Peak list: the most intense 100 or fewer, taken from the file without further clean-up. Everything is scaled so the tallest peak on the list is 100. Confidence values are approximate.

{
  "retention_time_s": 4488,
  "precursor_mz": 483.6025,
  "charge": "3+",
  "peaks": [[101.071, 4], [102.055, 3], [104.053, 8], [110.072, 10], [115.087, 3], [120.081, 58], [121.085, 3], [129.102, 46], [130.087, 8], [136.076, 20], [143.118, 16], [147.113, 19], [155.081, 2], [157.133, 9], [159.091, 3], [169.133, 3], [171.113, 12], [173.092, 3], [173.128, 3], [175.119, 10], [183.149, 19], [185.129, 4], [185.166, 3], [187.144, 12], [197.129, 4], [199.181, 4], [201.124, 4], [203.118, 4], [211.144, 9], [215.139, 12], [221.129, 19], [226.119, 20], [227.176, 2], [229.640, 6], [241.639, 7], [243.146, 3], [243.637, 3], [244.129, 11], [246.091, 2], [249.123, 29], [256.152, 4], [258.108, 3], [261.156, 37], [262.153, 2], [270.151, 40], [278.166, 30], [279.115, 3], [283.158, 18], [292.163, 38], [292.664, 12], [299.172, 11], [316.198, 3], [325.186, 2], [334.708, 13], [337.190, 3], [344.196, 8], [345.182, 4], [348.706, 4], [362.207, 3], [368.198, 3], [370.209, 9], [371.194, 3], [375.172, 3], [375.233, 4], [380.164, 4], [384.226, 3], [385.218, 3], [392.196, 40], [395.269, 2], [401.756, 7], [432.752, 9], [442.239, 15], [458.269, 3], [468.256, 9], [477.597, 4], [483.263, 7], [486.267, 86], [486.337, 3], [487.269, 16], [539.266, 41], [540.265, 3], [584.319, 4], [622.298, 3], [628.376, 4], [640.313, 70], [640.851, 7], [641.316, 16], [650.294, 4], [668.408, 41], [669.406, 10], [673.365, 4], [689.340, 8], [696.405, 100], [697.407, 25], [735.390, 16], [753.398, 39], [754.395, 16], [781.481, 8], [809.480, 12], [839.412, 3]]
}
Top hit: LRDTPILTFMNK
Match probability: 0.99
PTMs: none
Intensity explained: 71%
Cleavages seen: 9 of 11
From protein: Peptide chain release factor 3 (prfC, P0A7I6)
Explained peaks: 104.053 = imm(M); 120.081 = imm(F); 121.085 = imm(F) isotope; 129.102 = y1-H2O; 130.087 = y1-NH3; 147.113 = y1; 183.149 = int. PI-CO; 187.144 = int. LT-CO; 197.129 = int. LT-H2O; 199.181 = int. IL-CO; 211.144 = int. PI; 215.139 = int. LT; 221.129 = int. TF-CO; 227.176 = int. IL; 243.146 = y2-H2O; 243.637 = b4++; 244.129 = y2-NH3; 246.091 = int. MN; 249.123 = int. TF; 261.156 = y2; 279.115 = int. FM; 283.158 = b5-H2O++; 292.163 = b5++; 292.664 = b5++ isotope; 344.196 = int. LTF-H2O; 348.706 = b6++; 362.207 = int. LTF; 375.172 = y3-NH3; 380.164 = int. TFM; 385.218 = b3; 392.196 = y3; 458.269 = a4; 468.256 = b4-H2O; 477.597 = parent-H2O+++; 486.267 = b4; 487.269 = b4 isotope; 539.266 = y4; 540.265 = y4 isotope; 622.298 = y5-H2O; 640.313 = y5; 641.316 = y5 isotope; 668.408 = a6; 669.406 = a6 isotope; 696.405 = b6; 697.407 = b6 isotope; 735.390 = y6-H2O; 753.398 = y6; 754.395 = y6 isotope

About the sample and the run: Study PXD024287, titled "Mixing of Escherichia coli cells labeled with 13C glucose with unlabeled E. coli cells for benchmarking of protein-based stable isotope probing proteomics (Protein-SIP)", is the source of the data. The sample originates from Escherichia coli. Conditions of this sample: strain: K-12; material: cell pellet; medium: M9 minimal medium with glucose. The protease here was trypsin. Run on Q Exactive Plus, fragmented with HCD.